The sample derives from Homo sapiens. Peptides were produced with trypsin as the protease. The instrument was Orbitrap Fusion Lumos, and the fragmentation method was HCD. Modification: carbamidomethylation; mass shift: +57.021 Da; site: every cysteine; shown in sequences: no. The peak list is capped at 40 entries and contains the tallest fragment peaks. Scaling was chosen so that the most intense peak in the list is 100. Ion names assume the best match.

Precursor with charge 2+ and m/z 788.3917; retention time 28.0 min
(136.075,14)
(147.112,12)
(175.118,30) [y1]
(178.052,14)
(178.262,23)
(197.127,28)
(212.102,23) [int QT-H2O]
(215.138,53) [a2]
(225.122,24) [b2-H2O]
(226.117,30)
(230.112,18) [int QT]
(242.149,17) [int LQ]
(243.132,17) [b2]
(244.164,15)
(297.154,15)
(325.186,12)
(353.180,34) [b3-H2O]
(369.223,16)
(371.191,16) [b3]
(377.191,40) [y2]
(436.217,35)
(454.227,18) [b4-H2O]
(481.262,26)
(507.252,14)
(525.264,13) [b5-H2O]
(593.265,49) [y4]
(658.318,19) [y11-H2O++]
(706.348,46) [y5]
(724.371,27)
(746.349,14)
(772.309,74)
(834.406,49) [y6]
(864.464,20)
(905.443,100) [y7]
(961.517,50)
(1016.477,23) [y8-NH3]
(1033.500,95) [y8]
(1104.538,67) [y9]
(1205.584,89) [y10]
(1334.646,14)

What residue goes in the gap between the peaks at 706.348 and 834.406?
Measured gap 128.058 versus residue mass 128.059: a match to glutamine (Q).

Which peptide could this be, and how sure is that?
ELQTAQAQLSEW(ox)R, 0.90

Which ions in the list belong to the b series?
b2 and b3.

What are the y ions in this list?
y1, y2, y4, y5, y6, y7, y8, y9 and y10.

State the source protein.
Myosin-14 (MYH14, Q7Z406), residues 1382 to 1394.

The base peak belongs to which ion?
Assignment for m/z 905.443: y7, i.e. the last 7 residues (AQLSEWR), charge 1+.